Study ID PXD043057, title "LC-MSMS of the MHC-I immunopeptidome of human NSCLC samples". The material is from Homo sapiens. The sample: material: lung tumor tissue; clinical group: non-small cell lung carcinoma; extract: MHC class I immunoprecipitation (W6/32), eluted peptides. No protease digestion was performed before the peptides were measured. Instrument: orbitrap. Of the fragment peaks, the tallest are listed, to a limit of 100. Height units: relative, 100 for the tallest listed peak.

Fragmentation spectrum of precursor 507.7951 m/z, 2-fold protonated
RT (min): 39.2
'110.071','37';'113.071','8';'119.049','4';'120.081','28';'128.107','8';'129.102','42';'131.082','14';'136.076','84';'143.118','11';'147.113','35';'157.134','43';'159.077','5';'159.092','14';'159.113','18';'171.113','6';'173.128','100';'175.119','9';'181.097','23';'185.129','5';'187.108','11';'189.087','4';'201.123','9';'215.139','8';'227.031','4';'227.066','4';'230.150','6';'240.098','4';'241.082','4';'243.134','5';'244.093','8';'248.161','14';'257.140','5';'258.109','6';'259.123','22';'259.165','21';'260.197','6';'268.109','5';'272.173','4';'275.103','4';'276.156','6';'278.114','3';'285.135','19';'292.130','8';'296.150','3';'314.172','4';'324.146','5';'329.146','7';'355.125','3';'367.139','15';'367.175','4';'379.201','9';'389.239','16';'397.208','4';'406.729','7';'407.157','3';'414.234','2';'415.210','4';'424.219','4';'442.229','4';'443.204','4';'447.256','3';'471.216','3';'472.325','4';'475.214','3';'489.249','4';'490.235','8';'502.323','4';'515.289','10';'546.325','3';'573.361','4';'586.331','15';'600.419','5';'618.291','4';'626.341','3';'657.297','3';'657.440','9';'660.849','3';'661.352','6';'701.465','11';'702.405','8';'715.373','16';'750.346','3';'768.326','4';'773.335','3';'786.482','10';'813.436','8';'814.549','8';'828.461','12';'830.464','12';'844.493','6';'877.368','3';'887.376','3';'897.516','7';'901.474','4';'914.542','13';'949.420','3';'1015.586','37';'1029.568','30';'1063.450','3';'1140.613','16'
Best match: AIQEAILEK
Probability: 90%
Other candidates: none found
Modified residues: none
Error: -0.1 ppm
Share of listed intensity explained: 18%
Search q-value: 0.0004
From protein: Inner nuclear membrane protein Man1 (LEMD3, Q9Y2U8)
Location: 805-813
Organism: Homo sapiens
Measured neutral mass: 1013.576 Da
Order taken from the database: A1-I2
Annotation:
y1-18 129.102
y1 147.113
a2 157.134
b2 185.129
y2 276.156
y3 389.239
y7-18^2 406.729
a4 414.234
b4-18 424.219
b4 442.229
y4 502.323
y5 573.361
y6 702.405
y7-17 813.436
y7 830.464
Another precursor seems to contribute: SIYQDQEQRILK, charge 3, m/z 507.61; its peaks: b2 201.123, y2 260.197, y5 657.440, y6 786.482, y7 914.542, y8 1029.568